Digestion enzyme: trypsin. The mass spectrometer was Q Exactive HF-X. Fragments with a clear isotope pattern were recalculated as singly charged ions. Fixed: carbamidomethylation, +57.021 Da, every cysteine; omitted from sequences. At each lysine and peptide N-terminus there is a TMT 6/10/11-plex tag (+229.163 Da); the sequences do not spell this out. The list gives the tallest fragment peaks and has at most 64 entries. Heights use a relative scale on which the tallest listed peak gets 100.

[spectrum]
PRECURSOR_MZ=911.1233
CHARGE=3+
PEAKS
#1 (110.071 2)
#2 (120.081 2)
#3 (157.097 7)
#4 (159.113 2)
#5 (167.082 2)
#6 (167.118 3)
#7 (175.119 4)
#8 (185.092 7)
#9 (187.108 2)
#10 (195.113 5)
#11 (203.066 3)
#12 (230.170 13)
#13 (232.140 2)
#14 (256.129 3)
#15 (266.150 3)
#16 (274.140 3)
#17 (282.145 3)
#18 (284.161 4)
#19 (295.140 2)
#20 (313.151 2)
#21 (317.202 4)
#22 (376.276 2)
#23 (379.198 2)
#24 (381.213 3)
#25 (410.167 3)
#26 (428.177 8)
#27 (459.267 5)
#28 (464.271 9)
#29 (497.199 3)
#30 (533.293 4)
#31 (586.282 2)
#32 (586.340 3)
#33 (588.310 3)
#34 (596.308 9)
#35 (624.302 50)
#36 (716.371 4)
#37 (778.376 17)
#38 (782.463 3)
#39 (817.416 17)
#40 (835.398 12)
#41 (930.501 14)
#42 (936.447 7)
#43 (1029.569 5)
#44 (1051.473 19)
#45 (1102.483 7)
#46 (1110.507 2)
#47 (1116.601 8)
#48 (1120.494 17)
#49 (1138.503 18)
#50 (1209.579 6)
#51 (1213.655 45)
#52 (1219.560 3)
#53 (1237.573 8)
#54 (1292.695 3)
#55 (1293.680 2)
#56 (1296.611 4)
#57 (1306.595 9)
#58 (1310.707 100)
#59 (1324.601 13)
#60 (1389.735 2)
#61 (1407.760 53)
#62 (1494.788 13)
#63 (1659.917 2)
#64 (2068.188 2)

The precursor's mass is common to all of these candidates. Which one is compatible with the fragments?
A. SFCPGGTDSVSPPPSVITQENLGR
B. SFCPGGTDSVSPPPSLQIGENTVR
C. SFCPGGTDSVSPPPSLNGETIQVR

SFCPGGTDSVSPPPSVITQENLGR, candidate A. Compare the matched b and y ions: 23 for A, 17 for B and 17 for C.

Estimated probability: 0.99
Annotated peaks: 120.081 immonium F, 157.097 internal SP-CO, 159.113 internal SV-CO, 167.082 internal SP-H2O, 167.118 internal PP-CO, 175.119 y1+, 185.092 internal SP, 187.108 internal SV, 195.113 internal PP, 203.066 internal DS, 230.170 intact tag, 232.140 y2+, 256.129 internal SVS-H2O, 266.150 internal VSP-H2O, 274.140 internal SVS, 282.145 internal SPP, 284.161 internal VSP, 313.151 internal PGGT, 317.202 b1+, 379.198 internal SPPP, 381.213 internal VSPP, 428.177 internal PGGTD, 459.267 y4+, 464.271 b2+, 588.310 y5+, 596.308 a3+, 624.302 b3+, 716.371 y6+, 778.376 b5+, 817.416 y7+, 835.398 b6+, 930.501 y8+, 936.447 b7+, 1029.569 y9+, 1051.473 b8+, 1110.507 a9+, 1116.601 y10+, 1120.494 b9-H2O+, 1138.503 b9+, 1209.579 a10+, 1213.655 y11+, 1219.560 b10-H2O+, 1237.573 b10+, 1292.695 y12-H2O+, 1293.680 y12-NH3+, 1296.611 a11+, 1306.595 b11-H2O+, 1310.707 y12+, 1324.601 b11+, 1407.760 y13+, 1494.788 y14+